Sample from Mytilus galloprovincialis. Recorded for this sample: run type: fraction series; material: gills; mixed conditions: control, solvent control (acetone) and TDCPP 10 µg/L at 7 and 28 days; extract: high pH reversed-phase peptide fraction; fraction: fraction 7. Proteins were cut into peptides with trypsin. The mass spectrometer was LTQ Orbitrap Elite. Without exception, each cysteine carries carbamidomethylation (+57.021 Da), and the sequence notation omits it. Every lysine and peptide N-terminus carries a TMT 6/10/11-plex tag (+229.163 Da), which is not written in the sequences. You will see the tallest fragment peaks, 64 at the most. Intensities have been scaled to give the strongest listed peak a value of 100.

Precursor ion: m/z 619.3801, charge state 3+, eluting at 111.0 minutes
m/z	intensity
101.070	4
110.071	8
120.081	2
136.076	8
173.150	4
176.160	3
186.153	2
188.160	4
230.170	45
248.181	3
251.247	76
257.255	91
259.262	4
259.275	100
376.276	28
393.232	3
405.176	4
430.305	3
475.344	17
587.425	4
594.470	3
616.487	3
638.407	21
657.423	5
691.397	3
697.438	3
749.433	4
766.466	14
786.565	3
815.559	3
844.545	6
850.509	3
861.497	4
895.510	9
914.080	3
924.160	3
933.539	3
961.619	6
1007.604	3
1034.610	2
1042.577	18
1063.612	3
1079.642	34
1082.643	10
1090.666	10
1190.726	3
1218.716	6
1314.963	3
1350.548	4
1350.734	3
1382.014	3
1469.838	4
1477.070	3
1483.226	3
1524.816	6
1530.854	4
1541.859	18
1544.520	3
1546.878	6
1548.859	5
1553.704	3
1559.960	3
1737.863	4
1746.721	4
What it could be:
  KQVFEQYVK, near certain
PTMs: only the fixed ones; Error: +0.5 ppm; Backbone bonds with an ion: 7 of 8; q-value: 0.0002; Taxon: Mytilus galloprovincialis; Order taken from the database: Q2-V3
Peaks accounted for:
- immonium Q, 101.070
- immonium F, 120.081
- immonium Y, 136.076
- intact tag, 230.170
- y1, 376.276
- FEQ internal, 405.176
- y2, 475.344
- b1, 587.425
- y3, 638.407
- b7++, 691.397
- y4-NH3, 749.433
- y4, 766.466
- a3, 786.565
- y5, 895.510
- b4, 961.619
- y6, 1042.577
- b5, 1090.666
- a6, 1190.726
- b6, 1218.716